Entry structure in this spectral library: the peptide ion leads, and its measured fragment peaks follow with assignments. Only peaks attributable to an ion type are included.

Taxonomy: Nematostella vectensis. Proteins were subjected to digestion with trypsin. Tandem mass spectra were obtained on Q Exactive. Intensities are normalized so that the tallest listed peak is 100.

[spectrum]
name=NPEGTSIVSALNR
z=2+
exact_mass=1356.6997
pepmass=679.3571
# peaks
1017.564:100 <y10>
659.380:89 <y6>
560.313:62 <y5>
859.496:60 <y8>
195.076:49 <b2-NH3>
772.464:40 <y7>
212.102:39 <b2>
324.118:39 <b3-NH3>
1146.607:35 <y11>
175.119:34 <y1>
960.543:28 <y9>
199.107:20 <int(PE-CO)>
227.102:20 <int(PE)>
184.107:18 <a2>
341.144:16 <b3>
473.281:16 <y4>
1128.598:16 <y11-H2O>
272.134:15 <y2-NH3>
999.554:14 <y10-H2O>
102.055:13 <imm. E>
284.123:12 <int(PEG)>
402.244:10 <y3>
381.139:10 <b4-NH3>
482.186:10 <b5-NH3>
323.133:9 <b3-H2O>
289.161:8 <y2>
158.092:5 <y1-NH3>
385.171:5 <int(PEGT)>
385.218:5 <y3-NH3>
112.087:4 <imm. R-NH3>
Match probability: 99%

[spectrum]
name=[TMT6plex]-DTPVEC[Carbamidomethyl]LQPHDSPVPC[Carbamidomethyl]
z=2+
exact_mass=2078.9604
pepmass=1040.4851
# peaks
1172.576:100 <b8>
276.100:85 <y2>
804.876:36 <b12++>
761.360:36 <b11++>
1044.519:31 <b7>
235.118:30 <int(PH)>
931.435:25 <b6>
350.144:24 <int(PHD)>
771.405:24 <b5>
345.196:22 <b1>
230.169:21 <cleaved tag>
446.243:20 <b2>
437.176:19 <int(PHDS)>
207.123:19 <int(PH-CO)>
1144.581:19 <a8>
633.297:18 <int(PHDSPV)>
853.402:18 <b13++>
642.363:16 <b4>
1590.734:15 <b12-H2O>
1804.868:14 <b14>
908.389:14 <y8>
179.048:11 <y1>
703.847:10 <b10++>
418.248:9 <a2>
534.229:9 <int(PHDSP)>
1016.526:8 <a7>
110.071:8 <imm. H>
340.123:5 <int(HDS)>
133.043:5 <imm. C(cam)>
844.403:5 <b13-H2O++>
614.369:5 <a4>
1521.721:5 <b11>
811.336:5 <y7>
752.847:5 <b11-NH3++>
253.092:5 <int(HD)>
743.409:4 <a5>
1154.563:4 <b8-H2O>
Match probability: 99%